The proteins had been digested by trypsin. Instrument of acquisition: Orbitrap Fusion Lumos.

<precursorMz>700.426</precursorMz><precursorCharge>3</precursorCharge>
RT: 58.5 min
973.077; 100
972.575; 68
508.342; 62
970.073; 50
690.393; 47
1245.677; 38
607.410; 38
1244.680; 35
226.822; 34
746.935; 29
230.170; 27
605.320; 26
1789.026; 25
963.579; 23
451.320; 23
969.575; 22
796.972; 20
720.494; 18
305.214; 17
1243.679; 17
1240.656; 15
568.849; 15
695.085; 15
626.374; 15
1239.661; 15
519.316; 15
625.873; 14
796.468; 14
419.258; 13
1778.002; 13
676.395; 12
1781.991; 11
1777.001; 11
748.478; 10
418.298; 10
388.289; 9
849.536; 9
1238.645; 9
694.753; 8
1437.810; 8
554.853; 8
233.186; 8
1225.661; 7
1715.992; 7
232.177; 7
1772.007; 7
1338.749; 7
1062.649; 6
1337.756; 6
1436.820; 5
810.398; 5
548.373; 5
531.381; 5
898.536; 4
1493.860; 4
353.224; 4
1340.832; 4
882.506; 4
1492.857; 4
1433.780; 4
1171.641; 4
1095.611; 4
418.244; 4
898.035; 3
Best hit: [TMTpro]-NADK[TMTpro]VNEIVGK[TMTpro] (confident)
Monoisotopic mass: 2098.2568 Da
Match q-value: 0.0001
Observed mass: 2098.256 Da
Assigned peaks: [(305.214, "cleaved tag"), (419.258, "b1"), (451.320, "y1"), (508.342, "y2"), (519.316, "b4 2+"), (568.849, "b5 2+"), (605.320, "b3"), (607.410, "y3"), (625.873, "b6 2+"), (626.374, "b6 2+ M+1"), (690.393, "b7 2+"), (694.753, "parent-NH3 3+"), (695.085, "parent-NH3 3+ M+1"), (720.494, "y4"), (746.935, "b8 2+"), (796.468, "b9 2+"), (796.972, "y9-NH3 2+"), (849.536, "y5"), (963.579, "y6"), (1062.649, "y7"), (1492.857, "b8"), (1493.860, "b8 M+1")]